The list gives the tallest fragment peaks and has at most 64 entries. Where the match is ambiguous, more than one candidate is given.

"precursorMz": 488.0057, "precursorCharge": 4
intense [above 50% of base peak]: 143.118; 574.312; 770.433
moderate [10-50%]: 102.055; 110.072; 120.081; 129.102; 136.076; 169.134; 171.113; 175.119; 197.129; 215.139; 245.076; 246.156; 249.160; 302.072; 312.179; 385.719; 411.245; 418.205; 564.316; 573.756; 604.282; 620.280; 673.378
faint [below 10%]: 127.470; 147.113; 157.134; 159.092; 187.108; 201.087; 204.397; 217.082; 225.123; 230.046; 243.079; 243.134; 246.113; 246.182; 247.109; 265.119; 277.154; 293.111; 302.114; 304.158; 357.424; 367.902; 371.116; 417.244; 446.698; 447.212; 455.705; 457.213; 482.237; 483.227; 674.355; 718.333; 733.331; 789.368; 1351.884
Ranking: {"GLEYIHEHTVPVYVHR": "90%"}
Calculated monoisotopic mass: 1947.9955 Da
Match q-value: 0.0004
Measured neutral mass: 1947.994 Da
Order not fixed by the main ion series: G1-L2, E3-V10
Explained peaks:
102.055 → imm E
110.072 → imm H
136.076 → imm Y
143.118 → a2+
169.134 → int(VP-CO)
171.113 → b2+
175.119 → y1+
197.129 → int(VP)
215.139 → int(LE-CO)
225.123 → int(LE-H2O)
243.134 → int(LE)
249.160 → int(YI-CO)
265.119 → int(EY-CO)
277.154 → int(YI)
293.111 → int(EY)
312.179 → y2+
385.719 → y6++
411.245 → y3+
574.312 → y4+
673.378 → y5+
770.433 → y6+

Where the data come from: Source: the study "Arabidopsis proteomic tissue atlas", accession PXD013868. The sample was obtained from Arabidopsis thaliana. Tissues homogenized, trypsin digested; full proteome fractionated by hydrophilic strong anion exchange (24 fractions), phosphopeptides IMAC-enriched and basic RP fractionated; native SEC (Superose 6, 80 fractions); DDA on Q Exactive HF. The sample: strain: Columbia-0; genotype: wild type. Proteins were digested with trypsin. Mass spectrometer Q Exactive HF, fragmentation HCD.